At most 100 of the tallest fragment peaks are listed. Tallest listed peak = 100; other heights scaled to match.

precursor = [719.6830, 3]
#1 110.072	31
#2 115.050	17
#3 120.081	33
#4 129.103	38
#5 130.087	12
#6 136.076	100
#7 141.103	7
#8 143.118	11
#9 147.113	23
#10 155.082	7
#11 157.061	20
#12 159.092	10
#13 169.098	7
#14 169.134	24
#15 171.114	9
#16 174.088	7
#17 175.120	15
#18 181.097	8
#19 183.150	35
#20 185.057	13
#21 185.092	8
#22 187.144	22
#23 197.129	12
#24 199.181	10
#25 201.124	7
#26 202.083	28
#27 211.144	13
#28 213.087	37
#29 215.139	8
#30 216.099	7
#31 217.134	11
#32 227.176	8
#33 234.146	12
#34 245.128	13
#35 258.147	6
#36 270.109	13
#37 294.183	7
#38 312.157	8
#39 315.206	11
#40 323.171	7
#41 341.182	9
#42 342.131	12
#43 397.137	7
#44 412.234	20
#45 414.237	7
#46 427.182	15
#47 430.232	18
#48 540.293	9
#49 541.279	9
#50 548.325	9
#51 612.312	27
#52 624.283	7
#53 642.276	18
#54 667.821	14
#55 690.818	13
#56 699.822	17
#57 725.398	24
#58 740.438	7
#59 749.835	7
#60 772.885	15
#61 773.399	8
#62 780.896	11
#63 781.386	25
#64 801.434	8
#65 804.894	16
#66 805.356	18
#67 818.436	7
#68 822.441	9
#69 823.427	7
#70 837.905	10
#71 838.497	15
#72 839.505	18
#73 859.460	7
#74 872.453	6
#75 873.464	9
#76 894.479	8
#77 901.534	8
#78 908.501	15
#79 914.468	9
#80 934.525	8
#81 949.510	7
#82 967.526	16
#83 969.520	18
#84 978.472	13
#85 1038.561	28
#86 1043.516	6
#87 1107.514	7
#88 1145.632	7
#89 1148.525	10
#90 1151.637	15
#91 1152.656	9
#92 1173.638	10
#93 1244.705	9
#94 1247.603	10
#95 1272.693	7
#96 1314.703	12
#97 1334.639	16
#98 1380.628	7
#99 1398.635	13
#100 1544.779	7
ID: SNPDVDSQYLAELLAEHQK
Confidence: very high
PTMs: none; Chemical formula: C93H145N25O34; Calculated monoisotopic mass: 2156.0386 Da; Precursor mass error: -5.3 ppm; Bond coverage: 11 of 18; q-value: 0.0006; Organism: Triticum aestivum
Peak annotations: 110.072 [immonium H], 129.103 [y1-H2O], 130.087 [y1-NH3], 136.076 [immonium Y], 147.113 [y1], 174.088 [a2], 185.057 [b2-NH3], 202.083 [b2], 258.147 [y2-NH3], 312.157 [internal PDV], 397.137 [b4-NH3], 412.234 [y3], 427.182 [internal PDVD], 541.279 [y4], 612.312 [y5], 642.276 [internal PDVDSQ], 725.398 [y6], 872.453 [y15++], 949.510 [y8-H2O], 967.526 [y8], 1038.561 [y9], 1151.637 [y10], 1314.703 [y11]

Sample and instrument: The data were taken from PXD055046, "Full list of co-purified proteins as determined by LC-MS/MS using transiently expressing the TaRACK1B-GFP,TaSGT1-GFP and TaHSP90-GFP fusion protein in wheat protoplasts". Species: Triticum aestivum. Recorded for this sample: material: protoplasts; genotype: transient expression of TaSGT1-GFP; treatment: bait TaSGT1-GFP; time: 16 h after transfection; extract: immunoprecipitation eluate. The digest was prepared with trypsin. Fragmentation by HCD.